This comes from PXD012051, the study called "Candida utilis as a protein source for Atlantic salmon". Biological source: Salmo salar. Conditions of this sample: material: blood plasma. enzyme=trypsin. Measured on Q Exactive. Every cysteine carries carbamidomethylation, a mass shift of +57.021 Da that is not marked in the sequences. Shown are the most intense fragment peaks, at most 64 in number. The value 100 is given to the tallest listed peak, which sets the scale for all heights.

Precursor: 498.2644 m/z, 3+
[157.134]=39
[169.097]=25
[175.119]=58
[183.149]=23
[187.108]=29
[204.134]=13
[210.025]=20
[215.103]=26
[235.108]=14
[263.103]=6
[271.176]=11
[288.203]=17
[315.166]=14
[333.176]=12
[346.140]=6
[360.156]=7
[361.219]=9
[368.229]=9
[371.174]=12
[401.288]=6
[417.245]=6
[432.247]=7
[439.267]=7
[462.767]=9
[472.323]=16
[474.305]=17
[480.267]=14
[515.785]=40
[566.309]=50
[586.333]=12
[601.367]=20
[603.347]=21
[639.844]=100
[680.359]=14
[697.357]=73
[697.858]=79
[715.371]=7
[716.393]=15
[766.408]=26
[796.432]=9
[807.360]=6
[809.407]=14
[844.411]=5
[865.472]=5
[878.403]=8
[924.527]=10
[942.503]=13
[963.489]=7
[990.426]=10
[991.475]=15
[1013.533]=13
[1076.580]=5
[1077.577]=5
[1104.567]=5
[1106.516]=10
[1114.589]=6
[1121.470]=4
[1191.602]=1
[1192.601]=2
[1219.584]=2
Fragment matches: 175.119: y1; 187.108: a2; 215.103: b2; 235.108: internal DF-CO; 263.103: internal DF; 271.176: y2-NH3; 288.203: y2; 401.288: y3; 472.323: y4; 480.267: y8^2+; 515.785: y9^2+; 566.309: y10^2+; 601.367: y5; 639.844: y11^2+; 697.357: y12^2+; 697.858: y12^2+ isotope; 716.393: y6; 942.503: y8-NH3; 1013.533: y9-NH3; 1114.589: y10-NH3
Proposed peptide: VDFTASRDEAIIR
Assignment confidence: 0.99
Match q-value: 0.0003
Source protein: Apolipoprotein B-100 (LOC106571178, A0A1S3M854)
Observed mass: 1491.771 Da